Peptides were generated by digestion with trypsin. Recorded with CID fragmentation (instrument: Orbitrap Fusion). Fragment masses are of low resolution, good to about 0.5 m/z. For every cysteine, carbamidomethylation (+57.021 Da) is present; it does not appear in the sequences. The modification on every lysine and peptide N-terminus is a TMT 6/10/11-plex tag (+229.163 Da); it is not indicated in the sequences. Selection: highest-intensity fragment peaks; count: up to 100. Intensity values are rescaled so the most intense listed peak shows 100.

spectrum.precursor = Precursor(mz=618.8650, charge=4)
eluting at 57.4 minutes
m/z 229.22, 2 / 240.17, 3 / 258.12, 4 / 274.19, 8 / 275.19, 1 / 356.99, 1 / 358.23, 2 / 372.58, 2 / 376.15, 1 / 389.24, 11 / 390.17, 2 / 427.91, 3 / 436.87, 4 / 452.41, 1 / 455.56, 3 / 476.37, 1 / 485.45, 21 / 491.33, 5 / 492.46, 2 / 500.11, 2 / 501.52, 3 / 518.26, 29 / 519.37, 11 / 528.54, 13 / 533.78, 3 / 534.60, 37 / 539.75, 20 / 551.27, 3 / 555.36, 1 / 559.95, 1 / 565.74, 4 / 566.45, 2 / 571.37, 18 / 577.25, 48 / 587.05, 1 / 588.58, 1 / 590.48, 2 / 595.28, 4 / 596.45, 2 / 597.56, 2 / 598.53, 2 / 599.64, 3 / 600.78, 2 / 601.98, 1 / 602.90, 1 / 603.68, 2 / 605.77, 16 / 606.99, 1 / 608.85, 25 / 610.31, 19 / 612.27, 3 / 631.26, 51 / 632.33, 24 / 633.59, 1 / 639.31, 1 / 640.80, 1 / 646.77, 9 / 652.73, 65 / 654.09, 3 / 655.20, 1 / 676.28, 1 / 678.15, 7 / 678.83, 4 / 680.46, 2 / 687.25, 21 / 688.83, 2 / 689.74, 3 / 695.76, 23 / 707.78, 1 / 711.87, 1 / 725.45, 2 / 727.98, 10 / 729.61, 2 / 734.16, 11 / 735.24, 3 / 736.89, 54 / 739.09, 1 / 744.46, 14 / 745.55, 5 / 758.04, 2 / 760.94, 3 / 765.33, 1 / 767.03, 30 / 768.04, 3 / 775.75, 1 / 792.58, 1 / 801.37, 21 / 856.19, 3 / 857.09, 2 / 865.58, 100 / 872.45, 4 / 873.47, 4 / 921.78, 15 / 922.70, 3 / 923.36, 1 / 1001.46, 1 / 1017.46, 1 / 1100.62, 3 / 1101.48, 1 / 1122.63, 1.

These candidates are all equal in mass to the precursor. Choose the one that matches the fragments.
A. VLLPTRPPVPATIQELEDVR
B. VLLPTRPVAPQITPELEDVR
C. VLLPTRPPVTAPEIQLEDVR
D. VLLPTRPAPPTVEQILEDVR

D. Matches among the b and y ions: 18 for A, 15 for B, 19 for C and 22 for D.

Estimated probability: 0.99
Ion assignments:
m/z 274.19: y2+
m/z 389.24: y3+
m/z 390.17: y3+ isotope
m/z 436.87: y7++
m/z 518.26: y4+
m/z 519.37: y4+ isotope
m/z 539.75: b8++
m/z 631.26: y5+
m/z 632.33: y5+ isotope
m/z 687.25: b11++
m/z 734.16: y13++
m/z 736.89: b12++
m/z 744.46: y6+
m/z 745.55: y6+ isotope
m/z 801.37: b13++
m/z 872.45: y7+
m/z 921.78: b15++
m/z 1100.62: y9+
m/z 1101.48: y9+ isotope